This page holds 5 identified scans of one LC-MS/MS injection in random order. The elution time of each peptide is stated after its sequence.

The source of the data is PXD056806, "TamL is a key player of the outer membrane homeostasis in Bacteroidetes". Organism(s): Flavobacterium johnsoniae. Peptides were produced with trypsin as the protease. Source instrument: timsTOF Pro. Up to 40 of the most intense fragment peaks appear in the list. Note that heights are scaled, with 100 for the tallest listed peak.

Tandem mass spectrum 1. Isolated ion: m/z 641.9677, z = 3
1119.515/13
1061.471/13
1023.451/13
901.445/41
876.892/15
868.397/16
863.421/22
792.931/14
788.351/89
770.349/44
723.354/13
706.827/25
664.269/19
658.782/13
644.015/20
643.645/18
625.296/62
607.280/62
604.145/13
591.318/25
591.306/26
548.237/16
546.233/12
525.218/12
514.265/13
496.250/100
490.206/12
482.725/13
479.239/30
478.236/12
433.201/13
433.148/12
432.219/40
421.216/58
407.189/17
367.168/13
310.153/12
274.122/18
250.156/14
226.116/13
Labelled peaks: 496.250 is y4, 625.296 is y5, 788.351 is y6, 901.445 is y7, 1061.471 is y8, 407.189 is b4, 478.236 is b5, 591.318 is b6, 863.421 is b9, 1023.451 is b10, 421.216 is y3-H2O, 607.280 is y5-H2O, 770.349 is y6-H2O, 658.782 is y11-NH3++, 1119.515 is b11-NH3, 274.122 is internal C[+57.0215]L, 433.148 is internal SNAC[+57.0215]
ID: TAYAALSNAC[+57.0215]LYEGTYR
Confidence in the match: confident
Retention time: 50.8 min

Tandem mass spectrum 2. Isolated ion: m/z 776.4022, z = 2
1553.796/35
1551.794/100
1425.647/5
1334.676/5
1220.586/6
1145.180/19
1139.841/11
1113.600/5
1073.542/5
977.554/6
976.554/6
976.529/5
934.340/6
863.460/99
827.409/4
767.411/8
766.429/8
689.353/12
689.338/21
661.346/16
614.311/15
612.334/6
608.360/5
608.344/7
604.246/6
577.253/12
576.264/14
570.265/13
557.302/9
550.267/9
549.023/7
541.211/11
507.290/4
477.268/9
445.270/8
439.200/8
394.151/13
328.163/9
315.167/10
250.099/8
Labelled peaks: 445.270 is y4, 608.344 is y5, 863.460 is y8, 976.554 is y9, 1113.600 is y10, 557.302 is y10++, 439.200 is b3, 576.264 is b4, 689.338 is b5, 1220.586 is b10, 1334.676 is b11, 315.167 is y3-NH3, 612.334 is y11-H2O++, 661.346 is a5, 767.411 is prec-H2O++, 1551.794 is prec, 977.554 is y9 M+1
ID: FYQHIPASYLNAK
Confidence in the match: confident
Retention time: 61.0 min

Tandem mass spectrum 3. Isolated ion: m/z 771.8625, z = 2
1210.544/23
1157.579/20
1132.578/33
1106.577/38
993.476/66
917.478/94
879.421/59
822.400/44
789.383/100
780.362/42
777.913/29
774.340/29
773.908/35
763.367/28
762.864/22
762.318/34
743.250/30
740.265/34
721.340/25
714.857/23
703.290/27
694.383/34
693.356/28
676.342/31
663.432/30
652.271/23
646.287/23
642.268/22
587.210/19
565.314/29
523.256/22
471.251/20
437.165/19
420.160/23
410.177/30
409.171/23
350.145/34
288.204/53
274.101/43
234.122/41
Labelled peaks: 288.204 is y2, 565.314 is y4, 693.356 is y5, 822.400 is y6, 879.421 is y7, 993.476 is y8, 1106.577 is y9, 274.101 is b3, 437.165 is b4, 676.342 is y5-NH3, 646.287 is b6-H2O, 409.171 is a4, 762.864 is prec-H2O++, 763.367 is prec-H2O++ M+1
ID: DTGYLNGEQYNIR
Confidence in the match: confident
Retention time: 47.3 min

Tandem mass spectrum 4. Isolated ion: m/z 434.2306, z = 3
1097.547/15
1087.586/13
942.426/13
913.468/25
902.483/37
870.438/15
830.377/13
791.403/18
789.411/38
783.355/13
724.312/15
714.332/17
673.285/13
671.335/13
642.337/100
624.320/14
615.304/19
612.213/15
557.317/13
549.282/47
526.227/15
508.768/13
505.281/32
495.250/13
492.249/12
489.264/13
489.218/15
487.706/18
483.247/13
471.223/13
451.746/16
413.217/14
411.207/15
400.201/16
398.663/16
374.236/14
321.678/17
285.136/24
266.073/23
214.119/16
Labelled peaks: 374.236 is y3, 505.281 is y4, 642.337 is y5, 321.678 is y5++, 789.411 is y6, 902.483 is y7, 451.746 is y7++, 508.768 is y8++, 1087.586 is y9, 214.119 is b2, 495.250 is b5-NH3, 413.217 is internal NANL
ID: VNANLFHMNLK
Confidence in the match: confident
Retention time: 57.1 min

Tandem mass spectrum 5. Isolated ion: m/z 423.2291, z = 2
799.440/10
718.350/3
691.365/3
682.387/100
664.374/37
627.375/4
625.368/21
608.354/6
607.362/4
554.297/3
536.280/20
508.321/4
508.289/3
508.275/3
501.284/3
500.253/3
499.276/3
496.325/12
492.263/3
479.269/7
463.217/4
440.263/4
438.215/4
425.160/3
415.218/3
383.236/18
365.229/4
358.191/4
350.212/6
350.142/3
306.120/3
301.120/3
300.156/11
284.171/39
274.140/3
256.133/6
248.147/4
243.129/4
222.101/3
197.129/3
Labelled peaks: 284.171 is y2, 383.236 is y3, 496.325 is y4, 625.368 is y5, 682.387 is y6, 463.217 is b4, 365.229 is y3-H2O, 607.362 is y5-H2O, 664.374 is y6-H2O, 300.156 is internal GEL
ID: YGELVHK
Confidence in the match: confident
Retention time: 11.2 min